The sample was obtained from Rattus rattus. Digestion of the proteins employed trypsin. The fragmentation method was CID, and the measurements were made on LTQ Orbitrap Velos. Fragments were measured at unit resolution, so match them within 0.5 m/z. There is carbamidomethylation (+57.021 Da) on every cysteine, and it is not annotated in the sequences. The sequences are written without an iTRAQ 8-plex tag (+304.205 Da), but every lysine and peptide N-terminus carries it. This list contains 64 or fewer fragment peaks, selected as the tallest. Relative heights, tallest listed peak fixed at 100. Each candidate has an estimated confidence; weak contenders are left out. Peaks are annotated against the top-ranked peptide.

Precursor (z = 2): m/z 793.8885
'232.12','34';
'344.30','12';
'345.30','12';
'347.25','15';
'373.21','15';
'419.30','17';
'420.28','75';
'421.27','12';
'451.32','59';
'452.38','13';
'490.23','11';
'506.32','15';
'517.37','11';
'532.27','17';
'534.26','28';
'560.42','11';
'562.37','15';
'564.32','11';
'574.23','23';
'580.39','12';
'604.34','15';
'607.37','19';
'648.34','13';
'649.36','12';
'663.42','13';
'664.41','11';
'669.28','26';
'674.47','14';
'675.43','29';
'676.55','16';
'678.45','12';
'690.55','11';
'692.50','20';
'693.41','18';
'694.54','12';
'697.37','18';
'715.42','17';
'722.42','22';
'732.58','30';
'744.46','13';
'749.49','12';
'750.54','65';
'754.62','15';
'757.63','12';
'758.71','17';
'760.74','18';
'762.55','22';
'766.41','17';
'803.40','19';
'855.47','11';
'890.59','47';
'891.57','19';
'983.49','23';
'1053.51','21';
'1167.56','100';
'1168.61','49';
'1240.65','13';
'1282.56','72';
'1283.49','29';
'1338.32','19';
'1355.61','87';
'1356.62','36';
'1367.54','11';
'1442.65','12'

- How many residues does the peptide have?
  Number of residues: 12.

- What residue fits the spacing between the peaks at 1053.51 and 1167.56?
  Between the peaks lies a gap of 114.05, matching asparagine (N), for which the residue mass is 114.04.

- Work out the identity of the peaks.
  1167.56 [y11], 1355.61 [b10], 420.28 [b1], 1168.61 [y11 M+1], 890.59 [y9], 1356.62 [b10 M+1], 232.12 [y2], 732.58 [y7], 534.26 [b2], 669.28 [a3], 983.49 [b6], 1053.51 [y10], 803.40 [y8], 891.57 [y9 M+1], 697.37 [b3], 766.41 [b4-H2O], 604.34 [y6], 506.32 [a2], 347.25 [y3], 1240.65 [b9], 421.27 [b1 M+1], 517.37 [y5], 855.47 [b5]

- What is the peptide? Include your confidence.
  DNYSAQSAVDGR 99%

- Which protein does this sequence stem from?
  Rho-related GTP-binding protein RhoG (Rhog, Q32PX6, Rattus norvegicus), residues 38 to 49.

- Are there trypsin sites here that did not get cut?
  The peptide contains none.